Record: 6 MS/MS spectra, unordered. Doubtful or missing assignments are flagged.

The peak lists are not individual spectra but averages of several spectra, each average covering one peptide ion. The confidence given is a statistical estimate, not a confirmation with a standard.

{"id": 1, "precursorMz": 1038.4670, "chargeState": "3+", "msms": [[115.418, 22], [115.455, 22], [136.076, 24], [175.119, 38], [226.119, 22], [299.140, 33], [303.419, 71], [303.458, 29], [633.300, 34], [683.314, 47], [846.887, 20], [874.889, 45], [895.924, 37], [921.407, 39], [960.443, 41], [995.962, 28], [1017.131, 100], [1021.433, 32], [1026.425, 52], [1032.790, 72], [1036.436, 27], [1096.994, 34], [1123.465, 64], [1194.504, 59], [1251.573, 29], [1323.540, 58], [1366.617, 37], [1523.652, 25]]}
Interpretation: YYNNDAREPKNPQTVEASDSSNPM(ox)VDR (90%)
Annotated peaks: immonium Y at 136.08; y1 at 175.12; int(PQ) at 226.12; a2 at 299.14; y5 at 633.30; b11++ at 683.31; y16++ at 874.89; b15++ at 895.92; y8 at 921.41; b16++ at 960.44; b17++ at 995.96; prec-CH4SO+++ at 1017.13; b8 at 1026.43; prec-NH3+++ at 1032.79; y9 at 1036.44; b19++ at 1096.99; y11 at 1194.50; b10 at 1251.57; y12 at 1323.54; y14 at 1523.65

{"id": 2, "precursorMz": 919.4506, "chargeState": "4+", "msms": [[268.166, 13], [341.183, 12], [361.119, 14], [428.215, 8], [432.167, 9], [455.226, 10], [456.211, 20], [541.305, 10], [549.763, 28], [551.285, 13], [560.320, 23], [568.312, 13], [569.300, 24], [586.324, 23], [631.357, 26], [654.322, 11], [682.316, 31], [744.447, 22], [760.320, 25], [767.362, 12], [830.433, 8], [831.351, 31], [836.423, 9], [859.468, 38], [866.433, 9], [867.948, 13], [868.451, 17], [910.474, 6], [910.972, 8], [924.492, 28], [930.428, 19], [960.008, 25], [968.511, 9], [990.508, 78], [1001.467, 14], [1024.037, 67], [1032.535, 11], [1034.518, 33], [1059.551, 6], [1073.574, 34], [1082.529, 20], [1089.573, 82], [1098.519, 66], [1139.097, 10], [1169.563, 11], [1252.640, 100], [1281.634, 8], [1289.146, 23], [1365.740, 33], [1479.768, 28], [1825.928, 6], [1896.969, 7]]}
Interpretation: WNMLHPLETPRVPYIAQVMNDAPAVASTDYM(ox)K (90%)
Annotated peaks: int(PAV) at 268.17; int(MND) at 361.12; b3 at 432.17; y10++ at 549.76; a5 at 654.32; b5 at 682.32; y6 at 760.32; y7-CH4SO at 767.36; y8-CH4SO at 866.43; b14++ at 867.95; b14++ isotope at 868.45; b15++ at 924.49; y8 at 930.43; b16++ at 960.01; y9 at 1001.47; b17++ at 1024.04; y10-CH4SO at 1034.52; b18++ at 1073.57; y10 at 1098.52; b19++ at 1139.10; y11 at 1169.56; b22++ at 1289.15

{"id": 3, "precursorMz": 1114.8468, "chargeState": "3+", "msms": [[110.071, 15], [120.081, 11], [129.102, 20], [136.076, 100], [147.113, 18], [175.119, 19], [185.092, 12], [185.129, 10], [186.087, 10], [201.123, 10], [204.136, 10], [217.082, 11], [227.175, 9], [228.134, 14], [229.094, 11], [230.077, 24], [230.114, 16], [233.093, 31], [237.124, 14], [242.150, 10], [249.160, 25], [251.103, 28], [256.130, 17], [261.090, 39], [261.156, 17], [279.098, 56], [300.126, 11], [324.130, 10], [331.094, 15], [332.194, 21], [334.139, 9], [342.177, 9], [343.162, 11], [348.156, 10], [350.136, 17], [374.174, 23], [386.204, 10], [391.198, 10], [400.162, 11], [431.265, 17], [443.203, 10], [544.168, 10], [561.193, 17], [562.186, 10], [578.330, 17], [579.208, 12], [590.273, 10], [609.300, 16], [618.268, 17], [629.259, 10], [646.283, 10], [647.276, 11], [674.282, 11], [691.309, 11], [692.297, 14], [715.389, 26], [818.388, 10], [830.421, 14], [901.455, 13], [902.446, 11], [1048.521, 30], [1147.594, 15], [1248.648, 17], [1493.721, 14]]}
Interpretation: YDANN(deam)IYLATTYSETQNMTVFADHFVANK (60%); or YDAN(deam)NIYLATTYSETQNMTVFADHFVANK (35%)
Annotated peaks for the leading candidate: immonium H at 110.07; immonium F at 120.08; y1-H2O at 129.10; immonium Y at 136.08; y1 at 147.11; int(LA) at 185.13; int(AN) at 186.09; int(TV) at 201.12; int(SE) at 217.08; int(NN(deam)) at 230.08; int(TQ) at 230.11; int(MT) at 233.09; a2 at 251.10; b2-H2O at 261.09; y2 at 261.16; b2 at 279.10; int(ADH) at 324.13; y3 at 332.19; int(FAD) at 334.14; int(NN(deam)I) at 343.16; b3 at 350.14; int(DHF) at 400.16; y4 at 431.27; b5-H2O at 561.19; b5-NH3 at 562.19; y5 at 578.33; b5 at 579.21; b6-H2O at 674.28; b6 at 692.30; y6 at 715.39; y7 at 830.42; y8 at 901.46; y8 isotope at 902.45; y9 at 1048.52; y10 at 1147.59; y11 at 1248.65; y13 at 1493.72

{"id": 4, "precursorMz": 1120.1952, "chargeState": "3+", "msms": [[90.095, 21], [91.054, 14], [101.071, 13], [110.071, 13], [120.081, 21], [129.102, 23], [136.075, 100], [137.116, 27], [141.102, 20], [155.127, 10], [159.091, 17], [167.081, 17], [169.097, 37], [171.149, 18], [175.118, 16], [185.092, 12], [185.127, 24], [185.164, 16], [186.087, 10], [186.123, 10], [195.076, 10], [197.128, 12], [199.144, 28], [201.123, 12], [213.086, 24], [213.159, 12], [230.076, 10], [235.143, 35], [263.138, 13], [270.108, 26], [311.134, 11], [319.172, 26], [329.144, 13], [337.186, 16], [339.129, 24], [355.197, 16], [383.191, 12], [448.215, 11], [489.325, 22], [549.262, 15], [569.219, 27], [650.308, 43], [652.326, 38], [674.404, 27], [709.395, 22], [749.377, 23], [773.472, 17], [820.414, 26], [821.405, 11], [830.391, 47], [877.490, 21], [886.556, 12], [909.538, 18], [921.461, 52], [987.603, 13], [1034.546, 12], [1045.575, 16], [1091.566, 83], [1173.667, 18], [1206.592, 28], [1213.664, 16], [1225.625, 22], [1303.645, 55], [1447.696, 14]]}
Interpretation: YVDNFGKVTETYPANPN(deam)GSPN(deam)GITAVTTESGR (85%)
Annotated peaks: immonium F at 120.08; immonium Y at 136.08; int(PA-CO) at 141.10; int(SP-H2O) at 167.08; int(PA) at 169.10; y1 at 175.12; int(SP) at 185.09; int(AN) at 186.09; int(GK) at 186.12; int(VT) at 201.12; int(PN(deam)) at 213.09; int(DN) at 230.08; a2 at 235.14; b2 at 263.14; int(PN(deam)G) at 270.11; y3 at 319.17; int(VDN) at 329.14; int(PN(deam)GI) at 383.19; y4 at 448.22; y5 at 549.26; int(PN(deam)GSPN(deam)) at 569.22; y6 at 650.31; y13++ at 652.33; y7 at 749.38; y8 at 820.41; y8 isotope at 821.41; y17++ at 830.39; y9 at 921.46; y10 at 1034.55; y11 at 1091.57; y12 at 1206.59; y13 at 1303.65; y15 at 1447.70

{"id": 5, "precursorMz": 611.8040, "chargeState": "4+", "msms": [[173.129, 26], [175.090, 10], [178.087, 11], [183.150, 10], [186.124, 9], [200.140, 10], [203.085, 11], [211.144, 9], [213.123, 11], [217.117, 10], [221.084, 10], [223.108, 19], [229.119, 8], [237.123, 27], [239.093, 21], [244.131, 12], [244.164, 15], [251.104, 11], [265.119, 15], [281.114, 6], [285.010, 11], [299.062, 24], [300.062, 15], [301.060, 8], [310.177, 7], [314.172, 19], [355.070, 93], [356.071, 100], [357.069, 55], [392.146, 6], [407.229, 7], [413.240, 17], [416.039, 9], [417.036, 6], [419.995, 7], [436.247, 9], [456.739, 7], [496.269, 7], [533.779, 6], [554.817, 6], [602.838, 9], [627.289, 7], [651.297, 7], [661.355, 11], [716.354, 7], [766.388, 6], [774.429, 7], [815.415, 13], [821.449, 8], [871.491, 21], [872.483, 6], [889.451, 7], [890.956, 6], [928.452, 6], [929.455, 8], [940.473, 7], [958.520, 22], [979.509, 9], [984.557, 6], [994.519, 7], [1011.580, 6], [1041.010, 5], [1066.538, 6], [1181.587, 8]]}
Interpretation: YSIDANN(deam)GKVTVDSGTGTGKYAPK (85%)
Annotated peaks: a2 at 223.11; y2 at 244.16; b2 at 251.10; y11++ at 533.78; y8 at 821.45; y18++ at 890.96; y10 at 979.51; y21++ at 1041.01; y11 at 1066.54; y12 at 1181.59

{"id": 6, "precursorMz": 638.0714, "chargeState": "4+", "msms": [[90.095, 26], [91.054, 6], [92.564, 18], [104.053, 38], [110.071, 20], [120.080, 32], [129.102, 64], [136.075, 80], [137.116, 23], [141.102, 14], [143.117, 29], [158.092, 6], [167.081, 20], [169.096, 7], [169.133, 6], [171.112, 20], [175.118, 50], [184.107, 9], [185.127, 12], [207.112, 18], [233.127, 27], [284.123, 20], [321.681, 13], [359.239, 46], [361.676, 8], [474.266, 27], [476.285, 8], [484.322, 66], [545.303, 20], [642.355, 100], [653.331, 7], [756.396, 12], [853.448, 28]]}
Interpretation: YAKLQKNECQVMPYPNPADIAR (90%)
Annotated peaks: immonium M at 104.05; immonium Y at 136.08; int(PA-CO) at 141.10; y1-NH3 at 158.09; int(PA) at 169.10; y1 at 175.12; int(IA) at 185.13; a2 at 207.11; int(PAD) at 284.12; y6++ at 321.68; y3 at 359.24; y4 at 474.27; b4 at 476.29; y5 at 545.30; y6 at 642.36; b11++ at 653.33; y7 at 756.40; y8 at 853.45

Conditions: This sample is of Escherichia coli origin. Fragmentation by HCD.